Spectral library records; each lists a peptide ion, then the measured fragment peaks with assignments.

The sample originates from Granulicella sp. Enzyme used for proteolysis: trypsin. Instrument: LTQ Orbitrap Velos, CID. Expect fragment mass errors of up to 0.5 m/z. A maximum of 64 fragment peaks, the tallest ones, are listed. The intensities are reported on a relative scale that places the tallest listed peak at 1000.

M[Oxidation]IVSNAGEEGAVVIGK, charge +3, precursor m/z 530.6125
```text
643.47(1000) y(7)
474.25(550) b(9)²⁺
515.42(468) y(5)
637.29(386) b(13)²⁺
416.27(357) y(4)
772.45(346) y(8)
632.35(344) b(6)
693.81(328) b(14)²⁺
502.78(317) b(10)²⁺
587.67(294) b(12)²⁺
409.72(291) b(8)²⁺
521.47(274)
637.99(260)
470.79(229) y(10)-H2O²⁺
644.51(208) y(7) M+1
818.37(203) b(8)
586.51(174) y(6)
538.38(171) b(11)²⁺
689.35(169) b(7)
512.43(167)
588.33(161)
317.40(159) y(3)
345.35(154) b(7)²⁺
316.66(144)
479.90(141) y(10)²⁺
513.30(138)
518.69(134)
360.17(125) b(3)
386.88(123) y(8)²⁺
694.41(117)
400.91(113) b(8)-H2O²⁺
773.52(109) y(8) M+1
204.10(106) y(2)
427.81(105)
561.32(104) b(5)
187.06(98)
451.40(94) y(9)²⁺
465.85(91)
456.58(90)
1075.47(89) b(11)
494.32(86)
438.19(84)
633.37(76) b(6) M+1
472.06(75)
615.37(74) b(6)-NH3
672.38(73) b(7)-NH3
442.54(67)
666.04(67)
747.48(67)
259.01(66)
801.35(66) b(8)-NH3
377.77(66) y(8)-H2O²⁺
258.29(65) y(5)²⁺
690.50(64) b(7) M+1
783.37(63)
819.43(59) b(8) M+1
300.93(58)
417.31(57) y(4) M+1
428.93(57)
519.33(51)
464.95(49)
489.03(48)
384.20(47)
901.58(46) y(9)
```
Match confidence: 99%